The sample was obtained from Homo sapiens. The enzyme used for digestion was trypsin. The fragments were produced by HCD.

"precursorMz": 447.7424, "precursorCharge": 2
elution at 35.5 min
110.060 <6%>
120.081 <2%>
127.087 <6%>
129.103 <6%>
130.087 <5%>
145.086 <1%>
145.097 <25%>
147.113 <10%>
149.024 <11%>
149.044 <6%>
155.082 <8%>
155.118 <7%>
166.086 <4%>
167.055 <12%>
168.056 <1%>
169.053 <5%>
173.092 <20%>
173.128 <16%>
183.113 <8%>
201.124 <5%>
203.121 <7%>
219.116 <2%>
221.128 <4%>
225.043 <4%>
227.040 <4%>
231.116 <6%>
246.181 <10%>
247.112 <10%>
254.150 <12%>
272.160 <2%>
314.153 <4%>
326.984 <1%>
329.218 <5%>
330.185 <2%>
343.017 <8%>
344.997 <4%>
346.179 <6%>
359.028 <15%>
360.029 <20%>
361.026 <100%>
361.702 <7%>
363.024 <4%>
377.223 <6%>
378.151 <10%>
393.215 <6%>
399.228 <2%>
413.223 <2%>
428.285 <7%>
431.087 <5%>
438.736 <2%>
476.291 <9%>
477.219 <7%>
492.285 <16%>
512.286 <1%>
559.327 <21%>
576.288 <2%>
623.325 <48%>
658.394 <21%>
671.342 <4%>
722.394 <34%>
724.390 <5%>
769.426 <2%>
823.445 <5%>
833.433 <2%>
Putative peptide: ATVMVM[+15.9949]VK 80%; else ATVM[+15.9949]VMVK 20%
Source protein: Renin receptor (ATP6AP2, O75787); Position in protein: 74-81; Protein's organism: Homo sapiens; Neutral mass: 893.470 Da
Marked peaks (top candidate):
110.060 <6%> = unknown
120.081 <2%> = unknown
127.087 <6%> = unknown
129.103 <6%> = y1-H2O
130.087 <5%> = y1-NH3
145.086 <1%> = unknown
145.097 <25%> = a2
147.113 <10%> = y1
149.024 <11%> = unknown
149.044 <6%> = unknown
155.082 <8%> = b2-H2O
155.118 <7%> = unknown
166.086 <4%> = unknown
167.055 <12%> = unknown
168.056 <1%> = unknown
169.053 <5%> = unknown
173.092 <20%> = b2
173.128 <16%> = unknown
183.113 <8%> = unknown
201.124 <5%> = unknown
203.121 <7%> = unknown
219.116 <2%> = unknown
221.128 <4%> = unknown
225.043 <4%> = unknown
227.040 <4%> = unknown
231.116 <6%> = unknown
246.181 <10%> = y2
247.112 <10%> = unknown
254.150 <12%> = b3-H2O
272.160 <2%> = b3
314.153 <4%> = unknown
326.984 <1%> = unknown
329.218 <5%> = y3-CH4SO
330.185 <2%> = int. VMV
343.017 <8%> = unknown
344.997 <4%> = unknown
346.179 <6%> = int. VM[+15.9949]V
359.028 <15%> = unknown
360.029 <20%> = unknown
361.026 <100%> = unknown
361.702 <7%> = y6^2
363.024 <4%> = unknown
377.223 <6%> = unknown
378.151 <10%> = int. MVM[+15.9949]
393.215 <6%> = y3
399.228 <2%> = unknown
413.223 <2%> = unknown
428.285 <7%> = y4-CH4SO
431.087 <5%> = unknown
438.736 <2%> = parent-H2O^2
476.291 <9%> = unknown
477.219 <7%> = int. VMVM[+15.9949]
492.285 <16%> = y4
512.286 <1%> = unknown
559.327 <21%> = y5-CH4SO
576.288 <2%> = unknown
623.325 <48%> = y5
658.394 <21%> = y6-CH4SO
671.342 <4%> = unknown
722.394 <34%> = y6
724.390 <5%> = unknown
769.426 <2%> = unknown
823.445 <5%> = y7
833.433 <2%> = unknown